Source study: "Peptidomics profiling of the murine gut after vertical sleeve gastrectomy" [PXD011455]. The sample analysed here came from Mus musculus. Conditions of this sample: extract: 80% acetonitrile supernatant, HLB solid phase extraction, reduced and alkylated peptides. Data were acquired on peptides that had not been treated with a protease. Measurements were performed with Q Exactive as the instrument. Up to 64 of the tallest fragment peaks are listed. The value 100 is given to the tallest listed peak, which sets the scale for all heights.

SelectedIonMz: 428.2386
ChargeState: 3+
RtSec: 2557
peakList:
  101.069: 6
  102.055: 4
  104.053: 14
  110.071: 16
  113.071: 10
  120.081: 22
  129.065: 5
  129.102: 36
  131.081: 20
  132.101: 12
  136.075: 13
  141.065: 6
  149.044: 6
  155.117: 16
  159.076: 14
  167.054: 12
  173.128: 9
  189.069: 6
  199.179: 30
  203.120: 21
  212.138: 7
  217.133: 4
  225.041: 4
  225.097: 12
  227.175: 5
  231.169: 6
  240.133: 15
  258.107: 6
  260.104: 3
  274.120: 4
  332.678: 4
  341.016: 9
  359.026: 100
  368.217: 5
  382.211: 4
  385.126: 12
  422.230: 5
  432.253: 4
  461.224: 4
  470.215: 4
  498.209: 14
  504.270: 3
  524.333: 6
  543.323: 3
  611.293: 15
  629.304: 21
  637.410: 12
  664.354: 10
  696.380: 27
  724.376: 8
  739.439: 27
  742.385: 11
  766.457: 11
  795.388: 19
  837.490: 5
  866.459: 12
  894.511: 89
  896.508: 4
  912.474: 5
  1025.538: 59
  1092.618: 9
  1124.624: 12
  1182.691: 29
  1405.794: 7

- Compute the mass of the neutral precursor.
  From (m/z − 1.00728) × 3 we get 1281.694 Da.

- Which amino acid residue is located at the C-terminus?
  Leucine or isoleucine, symbol L/I.

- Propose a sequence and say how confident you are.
  GTVMGAEIRHVL - 90%

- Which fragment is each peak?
  y1 +L 132.101; y2 +V 231.169; y4 +RH 524.333; y5 +I 637.410; y6 +E 766.457; y7 +A 837.490; y8 +G 894.511; y10 +VM 1124.624; b2 +GT 159.076; y9-H2O++ 504.270; b2-H2O 141.065; b3-H2O 240.133; a2 131.081; precursor-H2O+++ 422.230; int GAE 258.107; int MGA 260.104; immonium E 102.055; immonium M 104.053; immonium H 110.071

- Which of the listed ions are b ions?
  b2.